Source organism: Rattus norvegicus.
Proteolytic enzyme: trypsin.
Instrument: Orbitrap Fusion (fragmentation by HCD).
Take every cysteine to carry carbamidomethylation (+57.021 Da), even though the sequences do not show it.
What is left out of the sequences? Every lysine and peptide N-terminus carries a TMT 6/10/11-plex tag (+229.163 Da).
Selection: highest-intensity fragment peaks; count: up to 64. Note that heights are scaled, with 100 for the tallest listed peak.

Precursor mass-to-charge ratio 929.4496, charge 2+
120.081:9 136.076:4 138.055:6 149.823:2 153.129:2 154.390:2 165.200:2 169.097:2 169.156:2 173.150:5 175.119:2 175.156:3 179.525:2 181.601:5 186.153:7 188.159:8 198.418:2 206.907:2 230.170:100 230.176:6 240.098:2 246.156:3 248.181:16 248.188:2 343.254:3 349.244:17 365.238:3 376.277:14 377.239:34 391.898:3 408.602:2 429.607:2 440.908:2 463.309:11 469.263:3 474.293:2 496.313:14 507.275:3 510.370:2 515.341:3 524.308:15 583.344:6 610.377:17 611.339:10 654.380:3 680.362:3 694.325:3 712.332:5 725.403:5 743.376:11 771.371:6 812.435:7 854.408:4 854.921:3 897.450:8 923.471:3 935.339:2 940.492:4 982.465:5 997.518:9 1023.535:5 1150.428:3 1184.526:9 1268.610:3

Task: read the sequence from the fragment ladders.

Precursor at m/z 929.4496 and 2+, hence neutral mass 1856.885 Da.

y ions in order from the C-terminus, measured from water plus a proton (19.018):
y1 376.277: +357.259 = K(+229.16)
y2 463.309: +87.032 = S
y3 610.377: +147.068 = F
y4 725.403: +115.026 = D
y5 812.435: +87.032 = S
y6 940.492: +128.057 = Q
The last y ion falls 917.40 short of MH+, which corresponds to an open gap

b ladder as read from the N-terminus, with a proton (1.007) as the base:
b1 377.239: +376.232 = F with the terminal +229.16
b2 524.308: +147.069 = F
b3 611.339: +87.031 = S
b4 771.371: +160.032 = C(+57.02)

b 771.371 plus y 940.492 differs from the neutral mass plus two protons by 147.04 = M(+15.99)

The matching peptide is FFSCM[Oxidation]QSDFSK; 1856.884 Da is its calculated mass.

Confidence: confident, 99%
Fragment annotation: 120.08 F immonium; 230.17 whole tag; 349.24 a1; 376.28 y1; 377.24 b1; 463.31 y2; 496.31 a2; 524.31 b2; 583.34 a3; 610.38 y3; 611.34 b3; 725.40 y4; 743.38 a4; 771.37 b4; 812.44 y5; 854.41 b5-CH4SO; 897.45 parent-CH4SO²⁺; 923.47 y6-NH3; 940.49 y6; 982.47 b6-CH4SO; 1023.54 y7-CH4SO; 1184.53 b8-CH4SO